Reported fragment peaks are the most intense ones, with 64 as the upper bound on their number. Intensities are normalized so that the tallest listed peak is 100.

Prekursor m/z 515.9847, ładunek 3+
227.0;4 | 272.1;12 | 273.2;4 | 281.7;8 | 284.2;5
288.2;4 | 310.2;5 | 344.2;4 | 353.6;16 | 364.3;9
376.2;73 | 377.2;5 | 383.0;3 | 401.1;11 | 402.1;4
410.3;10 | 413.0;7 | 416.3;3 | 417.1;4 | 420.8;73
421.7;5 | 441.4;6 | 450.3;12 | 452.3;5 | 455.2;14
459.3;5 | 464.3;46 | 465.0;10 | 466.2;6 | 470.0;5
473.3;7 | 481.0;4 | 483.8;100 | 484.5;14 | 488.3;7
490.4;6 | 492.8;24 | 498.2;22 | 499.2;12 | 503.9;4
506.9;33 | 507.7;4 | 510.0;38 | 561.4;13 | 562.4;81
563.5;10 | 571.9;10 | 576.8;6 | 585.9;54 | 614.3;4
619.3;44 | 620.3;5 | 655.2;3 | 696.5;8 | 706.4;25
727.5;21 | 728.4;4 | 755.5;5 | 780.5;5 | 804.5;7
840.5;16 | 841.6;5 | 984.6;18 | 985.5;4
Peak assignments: 483.8 (b8-H2O++); 562.4 (y2+); 376.2 (y1+); 420.8 (b6++); 585.9 (b9++); 464.3 (b7++); 619.3 (y3+); 510.0 (p-H2O+++); 706.4 (y4+); 492.8 (b8++); 727.5 (b5+); 984.6 (b8+); 353.6 (y4++); 840.5 (b6+); 455.2 (b7-H2O++ or b2-NH3+); 272.1 (b3++); 410.3 (y5++); 563.5 (y2+ 13C); 364.3 (b5++); 281.7 (y2++); 576.8 (b9-H2O++); 841.6 (b6+ 13C); 377.2 (y1+ 13C); 310.2 (y3++); 620.3 (y3+ 13C); 728.4 (b5+ 13C); 614.3 (b4+); 985.5 (b8+ 13C)
Likeliest peptide: (+229.16)-LEAAILSGWK(+229.16) (near certain)
Modified residues: a TMT 6/10/11-plex tag on the N-terminus and a TMT 6/10/11-plex tag on K10; Elemental formula: C67[13C]8H122N14[15N]2O18; Precursor error: -0.6 ppm; Matched intensity: 73%; Measured neutral mass: 1544.932 Da

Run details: The origin of the sample is Homo sapiens. Sample details: fraction: 5. Enzyme: trypsin. Peptides were fragmented with CID and the spectra were recorded on Orbitrap Fusion Lumos. MS2 resolution: low (0.5 m/z tolerance).